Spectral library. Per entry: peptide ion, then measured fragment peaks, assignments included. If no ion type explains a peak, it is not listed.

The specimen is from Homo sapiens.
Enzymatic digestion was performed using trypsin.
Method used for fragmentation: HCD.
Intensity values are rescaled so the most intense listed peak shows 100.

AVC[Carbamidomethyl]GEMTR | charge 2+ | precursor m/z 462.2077
[143.118,100] a2
[175.119,85] y1
[347.103,6] internal C[Carbamidomethyl]GE
[377.155,18] y6^2
[407.207,9] y3
[536.258,14] y4
[593.265,43] y5
[753.300,89] y6
[852.365,8] y7
Assignment confidence: 99%

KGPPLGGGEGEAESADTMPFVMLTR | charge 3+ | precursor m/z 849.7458
[120.081,11] imm F
[175.119,12] y1
[201.087,6] internal EA
[217.082,8] internal ES
[245.129,5] internal PF
[344.197,4] internal PFV
[389.251,5] y3
[432.244,13] y7^2
[490.246,6] b11^2
[493.314,4] b5
[520.291,9] y4
[525.765,7] b12^2
[590.286,5] b13^2
[619.360,7] y5
[624.796,7] b14-H2O^2
[633.802,4] b14^2
[766.432,6] y6
[768.349,4] b17-H2O^2
[777.355,7] b17^2
[793.422,8] b9
[846.449,3] y7-NH3
[863.481,100] y7
[979.485,24] b11
[994.524,17] y8
[1050.521,18] b12
[1095.570,15] y9
[1179.563,15] b13
[1192.583,4] y10-H2O
[1210.597,21] y10
[1266.595,5] b14
[1281.636,8] y11
[1337.631,5] b15
[1368.664,7] y12
[1452.658,3] b16
[1535.698,3] b17-H2O
[1684.746,4] b18
Assignment confidence: 99%

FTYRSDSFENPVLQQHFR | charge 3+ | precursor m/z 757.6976
[110.070,15] imm H
[120.080,48] imm F
[169.132,23] internal PV-CO
[175.118,17] y1
[197.127,12] internal PV
[221.127,7] a2
[226.081,4] internal EN-H2O
[242.148,3] internal LQ
[244.091,4] internal EN
[249.122,6] b2
[277.116,6] internal FE
[310.210,3] internal PVL
[311.169,3] internal NPV
[322.185,11] y2
[349.670,3] y5-NH3^2
[414.725,9] y6^2
[442.217,3] y3-NH3
[459.243,13] y3
[464.259,3] y7^2
[512.784,27] y8^2
[567.244,7] b9^2
[568.284,3] b4
[587.301,19] y4
[615.260,3] b10-H2O^2
[615.754,3] b10-NH3^2
[624.266,10] b10^2
[672.793,6] b11^2
[698.332,6] y5-NH3
[713.812,6] b12-NH3^2
[715.358,47] y5
[770.341,13] b6
[811.417,9] y6-NH3
[828.442,100] y6
[839.357,5] b7-H2O
[857.373,22] b7
[927.510,23] y7
[976.446,10] a8
[1004.440,25] b8
[1007.537,5] y8-NH3
[1024.562,51] y8
[1105.487,12] a9
[1133.482,44] b9
[1138.604,10] y9
[1219.529,9] a10
[1229.512,3] b10-H2O
[1230.499,11] b10-NH3
[1247.525,73] b10
[1415.651,4] a12
[1443.643,4] b12
[1556.727,2] b13
Assignment confidence: 99%